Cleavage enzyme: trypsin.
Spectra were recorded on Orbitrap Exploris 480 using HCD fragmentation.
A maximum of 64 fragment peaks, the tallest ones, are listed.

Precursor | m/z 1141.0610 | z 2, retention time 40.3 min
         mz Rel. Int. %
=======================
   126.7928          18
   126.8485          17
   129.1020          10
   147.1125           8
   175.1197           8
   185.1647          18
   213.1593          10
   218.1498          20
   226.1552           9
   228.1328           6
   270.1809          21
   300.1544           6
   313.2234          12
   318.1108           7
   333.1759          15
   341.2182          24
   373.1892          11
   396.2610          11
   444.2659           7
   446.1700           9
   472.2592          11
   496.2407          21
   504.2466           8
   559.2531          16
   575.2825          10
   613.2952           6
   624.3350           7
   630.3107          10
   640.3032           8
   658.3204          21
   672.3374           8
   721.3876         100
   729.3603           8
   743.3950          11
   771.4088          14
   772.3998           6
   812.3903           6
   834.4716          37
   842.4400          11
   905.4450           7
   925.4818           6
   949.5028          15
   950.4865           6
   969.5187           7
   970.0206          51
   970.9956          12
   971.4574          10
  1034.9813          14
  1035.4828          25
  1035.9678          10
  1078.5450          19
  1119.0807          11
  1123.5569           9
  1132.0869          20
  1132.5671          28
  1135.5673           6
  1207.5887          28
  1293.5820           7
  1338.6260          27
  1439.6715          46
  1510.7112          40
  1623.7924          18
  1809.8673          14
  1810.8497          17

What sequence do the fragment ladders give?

Taking the precursor at m/z 1141.0610 with its charge of 2+, we get a neutral mass of 2280.107 Da.

y series from the C-terminal end, starting value H2O + H+ (19.018):
y1 147.1125: +128.0947 = K
y2 218.1498: +71.0373 = A
y3 333.1759: +115.0261 = D
y4 496.2407: +163.0648 = Y
y5 624.3350: +128.0943 = K
y6 721.3876: +97.0526 = P
y7 834.4716: +113.0840 = L/I
y8 949.5028: +115.0312 = D
y9 1078.5450: +129.0422 = E
y10 1207.5887: +129.0437 = E
y11 1338.6260: +131.0373 = M
y12 1439.6715: +101.0455 = T
y13 1510.7112: +71.0397 = A
y14 1623.7924: +113.0812 = L/I
y ion 1809.8673: +186.0749 = a gap that could be W, or A + D, or E + G
Taking the last y ion from MH+ leaves 471.25 = a gap of unknown composition

b ions: N-terminus first, starting mass one proton (1.007):
b2 213.1593: +212.1520 = a gap that could be L/I + V
b3 270.1809: +57.0216 = G
b4 341.2182: +71.0373 = A
b5 472.2592: +131.0410 = M
b ion 658.3204: +186.0612 = a gap that could be W, or A + D, or E + G
b ion 771.4088: +113.0884 = L/I
b ion 842.4400: +71.0312 = A

These steps get as far as [212.1520]GAM[186.0612]LATMEEDLPKYDAK, leaving the gaps open. Each L may be isoleucine.

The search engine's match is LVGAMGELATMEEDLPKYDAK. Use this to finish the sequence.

LV accounts for the 212.1520 gap (calc. 212.152).
GE accounts for the 186.0612 gap (calc. 186.064).
Calculated mass 2280.102 Da; observed 2280.107 Da.

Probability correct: 0.99
Ions assigned: 129.1020 [y1-H2O], 147.1125 [y1], 185.1647 [a2], 213.1593 [b2], 218.1498 [y2], 226.1552 [int PK], 228.1328 [int VGA], 270.1809 [b3], 300.1544 [int GEL], 313.2234 [a4], 318.1108 [int MGE], 333.1759 [y3], 341.2182 [b4], 444.2659 [a5], 472.2592 [b5], 496.2407 [y4], 504.2466 [int PKYD], 575.2825 [int PKYDA], 624.3350 [y5], 658.3204 [b7], 721.3876 [y6], 771.4088 [b8], 834.4716 [y7], 842.4400 [b9], 925.4818 [b10-H2O], 949.5028 [y8], 1034.9813 [y19++], 1035.4828 [y19++ isotope], 1078.5450 [y9], 1207.5887 [y10], 1338.6260 [y11], 1439.6715 [y12], 1510.7112 [y13], 1623.7924 [y14], 1809.8673 [y16]